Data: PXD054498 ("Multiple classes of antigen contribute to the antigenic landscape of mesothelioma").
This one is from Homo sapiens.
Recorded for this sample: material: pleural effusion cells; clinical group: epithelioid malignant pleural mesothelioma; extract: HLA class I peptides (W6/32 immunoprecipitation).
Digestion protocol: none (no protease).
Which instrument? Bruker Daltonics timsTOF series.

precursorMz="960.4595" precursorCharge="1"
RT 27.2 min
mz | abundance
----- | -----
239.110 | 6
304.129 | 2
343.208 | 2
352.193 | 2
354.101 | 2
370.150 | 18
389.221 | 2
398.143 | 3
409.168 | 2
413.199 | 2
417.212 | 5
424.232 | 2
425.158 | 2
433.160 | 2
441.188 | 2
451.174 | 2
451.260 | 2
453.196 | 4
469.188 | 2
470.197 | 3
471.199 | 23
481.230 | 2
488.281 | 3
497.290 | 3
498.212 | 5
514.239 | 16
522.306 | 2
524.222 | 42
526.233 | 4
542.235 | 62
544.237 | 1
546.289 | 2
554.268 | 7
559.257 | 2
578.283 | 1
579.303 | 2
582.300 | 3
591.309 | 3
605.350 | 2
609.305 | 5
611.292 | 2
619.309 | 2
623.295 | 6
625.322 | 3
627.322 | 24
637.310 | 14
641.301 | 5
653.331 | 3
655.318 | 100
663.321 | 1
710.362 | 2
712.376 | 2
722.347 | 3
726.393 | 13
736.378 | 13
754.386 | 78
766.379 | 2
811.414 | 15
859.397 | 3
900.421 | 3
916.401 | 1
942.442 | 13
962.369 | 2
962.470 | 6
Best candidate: THMTAIVGM (firm)
Modifications: none
Theoretical neutral mass: 959.4569 Da
Mass error: -4.8 ppm
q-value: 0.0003
Organism: Homo sapiens
Order not shown by the fragments: none
Peak assignments: [(591.309, "y6+"), (722.347, "y7+ +M"), (859.397, "y8+ +H"), (239.110, "b2+ +TH"), (370.150, "b3+ +M"), (471.199, "b4+ +T"), (542.235, "b5+ +A"), (655.318, "b6+ +I"), (754.386, "b7+ +V"), (811.414, "b8+ +G"), (453.196, "b4-H2O+"), (524.222, "b5-H2O+"), (637.310, "b6-H2O+"), (736.378, "b7-H2O+"), (514.239, "a5+"), (627.322, "a6+"), (726.393, "a7+"), (942.442, "parent-H2O+"), (304.129, "MTA internal"), (417.212, "MTAI internal"), (441.188, "HMTA internal")]